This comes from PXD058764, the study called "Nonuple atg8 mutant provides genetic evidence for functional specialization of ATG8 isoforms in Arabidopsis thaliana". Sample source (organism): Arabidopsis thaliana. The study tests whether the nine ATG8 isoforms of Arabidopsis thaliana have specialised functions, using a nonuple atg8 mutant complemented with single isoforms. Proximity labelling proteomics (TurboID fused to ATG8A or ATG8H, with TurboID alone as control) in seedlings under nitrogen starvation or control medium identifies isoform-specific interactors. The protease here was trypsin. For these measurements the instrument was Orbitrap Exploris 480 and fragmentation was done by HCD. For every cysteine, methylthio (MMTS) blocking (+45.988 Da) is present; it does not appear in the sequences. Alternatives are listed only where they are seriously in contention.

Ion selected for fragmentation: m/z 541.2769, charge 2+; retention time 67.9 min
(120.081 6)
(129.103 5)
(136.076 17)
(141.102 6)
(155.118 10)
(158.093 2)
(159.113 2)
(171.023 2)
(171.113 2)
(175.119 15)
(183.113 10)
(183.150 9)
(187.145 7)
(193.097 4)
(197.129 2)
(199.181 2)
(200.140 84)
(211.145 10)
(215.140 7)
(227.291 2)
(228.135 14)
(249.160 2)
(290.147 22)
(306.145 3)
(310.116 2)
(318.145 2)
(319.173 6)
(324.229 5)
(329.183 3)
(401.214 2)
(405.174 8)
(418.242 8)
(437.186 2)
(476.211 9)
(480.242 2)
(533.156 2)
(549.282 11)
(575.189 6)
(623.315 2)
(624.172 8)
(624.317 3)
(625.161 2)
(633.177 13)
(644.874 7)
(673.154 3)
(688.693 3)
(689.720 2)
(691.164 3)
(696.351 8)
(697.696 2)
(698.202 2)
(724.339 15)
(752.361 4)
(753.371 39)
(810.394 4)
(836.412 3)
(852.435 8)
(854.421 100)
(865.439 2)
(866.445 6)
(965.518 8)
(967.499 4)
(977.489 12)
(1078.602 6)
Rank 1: NITGFMVGSR (confident)
Calculated mass: 1080.5386 Da | Explained intensity: 56% | Observed mass: 1080.539 Da | Specificity: one end was not made by the enzyme
Annotation: 120.081 = imm F; 158.093 = y1-NH3; 175.119 = y1; 187.145 = int IT-CO; 197.129 = int IT-H2O; 200.140 = a2; 215.140 = int IT; 228.135 = b2; 306.145 = int TGF; 319.173 = y3; 329.183 = b3; 401.214 = y4-NH3; 418.242 = y4; 437.186 = int TGFM; 549.282 = y5; 696.351 = y6; 753.371 = y7; 836.412 = y8-H2O; 854.421 = y8; 967.499 = y9